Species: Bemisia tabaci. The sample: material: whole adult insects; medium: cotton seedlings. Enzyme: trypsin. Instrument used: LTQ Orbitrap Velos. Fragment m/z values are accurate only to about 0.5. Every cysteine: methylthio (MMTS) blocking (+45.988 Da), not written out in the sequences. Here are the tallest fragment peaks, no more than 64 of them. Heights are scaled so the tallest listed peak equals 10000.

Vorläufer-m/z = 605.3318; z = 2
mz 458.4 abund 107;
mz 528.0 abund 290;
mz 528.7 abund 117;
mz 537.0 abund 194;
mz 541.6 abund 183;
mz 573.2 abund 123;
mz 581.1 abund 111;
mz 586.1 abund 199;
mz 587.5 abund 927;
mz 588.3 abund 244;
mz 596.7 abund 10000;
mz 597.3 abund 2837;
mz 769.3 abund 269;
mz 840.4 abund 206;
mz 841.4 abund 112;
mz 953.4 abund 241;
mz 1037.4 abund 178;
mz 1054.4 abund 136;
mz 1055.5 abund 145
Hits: {"QKLAGIEKGEH": "very strong"}
PTMs: none
Elemental formula: C52H88N16O17
Monoisotopic mass: 1208.6513 Da
Error: -1.9 ppm
Explained intensity: 82%
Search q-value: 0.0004
Taxon: Bemisia tabaci
Observed mass: 1208.649 Da
Order not shown by the fragments: Q1-K2, L3-A4, G5-E10
Ions assigned:
769.3	y7
953.4	y9
528.0	b10^2+
596.7	parent-H2O^2+
597.3	parent-NH3^2+